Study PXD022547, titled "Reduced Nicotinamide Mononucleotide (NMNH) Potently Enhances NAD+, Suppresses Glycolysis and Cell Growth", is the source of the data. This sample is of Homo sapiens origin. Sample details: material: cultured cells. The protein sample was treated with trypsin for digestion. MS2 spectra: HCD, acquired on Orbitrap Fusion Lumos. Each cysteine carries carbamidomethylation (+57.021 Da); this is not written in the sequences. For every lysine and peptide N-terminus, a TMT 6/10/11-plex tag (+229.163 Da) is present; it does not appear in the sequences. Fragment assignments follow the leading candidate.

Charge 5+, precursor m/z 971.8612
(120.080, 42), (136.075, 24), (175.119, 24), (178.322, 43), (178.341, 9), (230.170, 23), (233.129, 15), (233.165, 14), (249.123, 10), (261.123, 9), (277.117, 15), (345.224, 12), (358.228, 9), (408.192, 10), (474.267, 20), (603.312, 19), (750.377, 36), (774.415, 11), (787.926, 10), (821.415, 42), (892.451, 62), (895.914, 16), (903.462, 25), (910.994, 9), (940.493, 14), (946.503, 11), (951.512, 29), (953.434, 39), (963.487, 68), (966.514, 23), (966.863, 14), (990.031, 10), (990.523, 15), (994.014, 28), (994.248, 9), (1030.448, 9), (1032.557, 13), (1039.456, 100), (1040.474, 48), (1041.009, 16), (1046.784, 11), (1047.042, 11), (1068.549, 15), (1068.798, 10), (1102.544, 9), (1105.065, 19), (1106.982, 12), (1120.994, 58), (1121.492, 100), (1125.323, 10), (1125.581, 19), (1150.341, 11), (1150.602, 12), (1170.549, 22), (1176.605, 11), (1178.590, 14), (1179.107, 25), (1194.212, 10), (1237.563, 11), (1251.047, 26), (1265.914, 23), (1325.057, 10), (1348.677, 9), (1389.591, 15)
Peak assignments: 175.12: y1 | 345.22: y3 | 474.27: y4 | 603.31: y5 | 750.38: y6 | 821.42: y7 | 892.45: y8 | 963.49: y9 | 1176.61: y11 | 1348.68: y13 | 910.99: y15^2 | 946.50: y16^2 | 990.03: y17^2 | 1105.07: y19^2 | 1178.59: y20^2 | 358.23: b1 | 774.42: b5 | 903.46: b6 | 1102.54: b8 | 895.91: b13^2 | 1030.45: b16-NH3^2 | 408.19: int PYF | 120.08: F immonium | 136.08: Y immonium | 230.17: tag ion
Matches: {"QVSTEEAQAWCRDNGDYPYFETSAKDATNVAAAFEEAVR": "99%"}
Modified residues: only the fixed ones | Formula: C205[13C]8H318N54[15N]2O72S | Calculated mass: 4854.2873 Da | Precursor mass error: -3.6 ppm | Backbone bonds with an ion: 20 of 38 | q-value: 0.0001 | From protein: Ras-related protein Rab-9A (RAB9A, P51151) | Residues: 132-170 | Species: Homo sapiens | Observed mass: 4854.270 Da